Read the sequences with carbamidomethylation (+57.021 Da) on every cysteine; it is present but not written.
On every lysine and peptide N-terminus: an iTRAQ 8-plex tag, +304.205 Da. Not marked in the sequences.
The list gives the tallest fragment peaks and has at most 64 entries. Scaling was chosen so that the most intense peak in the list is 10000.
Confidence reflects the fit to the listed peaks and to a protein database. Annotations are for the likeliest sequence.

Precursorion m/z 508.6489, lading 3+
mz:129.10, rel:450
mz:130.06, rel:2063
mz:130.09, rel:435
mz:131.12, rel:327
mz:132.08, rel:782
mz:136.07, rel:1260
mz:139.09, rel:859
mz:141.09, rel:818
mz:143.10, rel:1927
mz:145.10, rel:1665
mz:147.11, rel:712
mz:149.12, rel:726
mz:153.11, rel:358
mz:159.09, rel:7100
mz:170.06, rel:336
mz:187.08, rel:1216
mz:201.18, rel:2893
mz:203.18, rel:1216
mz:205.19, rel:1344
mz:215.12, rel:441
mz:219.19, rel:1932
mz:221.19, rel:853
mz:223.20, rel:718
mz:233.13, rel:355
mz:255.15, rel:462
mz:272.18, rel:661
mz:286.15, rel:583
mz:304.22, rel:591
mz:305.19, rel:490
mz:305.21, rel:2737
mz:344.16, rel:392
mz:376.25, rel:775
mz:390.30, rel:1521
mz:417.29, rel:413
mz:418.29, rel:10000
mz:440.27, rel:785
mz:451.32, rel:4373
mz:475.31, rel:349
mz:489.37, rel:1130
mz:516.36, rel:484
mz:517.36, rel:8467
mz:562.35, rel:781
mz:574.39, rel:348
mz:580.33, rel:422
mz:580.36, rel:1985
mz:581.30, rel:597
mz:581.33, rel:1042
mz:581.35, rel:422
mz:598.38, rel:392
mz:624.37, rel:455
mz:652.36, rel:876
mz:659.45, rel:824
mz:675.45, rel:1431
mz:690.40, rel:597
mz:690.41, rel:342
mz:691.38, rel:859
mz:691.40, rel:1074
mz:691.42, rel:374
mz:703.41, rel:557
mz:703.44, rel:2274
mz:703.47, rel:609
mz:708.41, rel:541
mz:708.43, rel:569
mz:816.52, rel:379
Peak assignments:
  451.32 y1
  580.36 y2
  708.41 y3
  418.29 b1
  517.36 b2
  703.44 b3
  816.52 b4
  562.35 y2-H2O
  690.41 y3-H2O
  691.40 y3-NH3
  390.30 a1
  489.37 a2
  675.45 a3
  286.15 internal VW
  159.09 immonium W
  305.21 intact tag
Call: IVWLQEK [confident]
Modified residues: only the fixed ones; Molecular formula: C58[13C]14H118N16[15N]2O17; Calculated mass: 1522.9333 Da; Error: -5.5 ppm; Share of listed intensity explained: 54%; Bond coverage: 6 of 6; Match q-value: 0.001; Source protein: Thimet oligopeptidase (THOP1, A0ABI7YAK7); Organism: Felis catus; Precursor neutral mass: 1522.925 Da; Order not fixed by the main ion series: none

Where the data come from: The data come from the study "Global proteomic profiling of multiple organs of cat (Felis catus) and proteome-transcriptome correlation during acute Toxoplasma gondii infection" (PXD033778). The sample was sourced from Felis catus. Sample conditions: time: 7 days post-infection. The proteins were cleaved with trypsin. Instrument = TripleTOF 5600.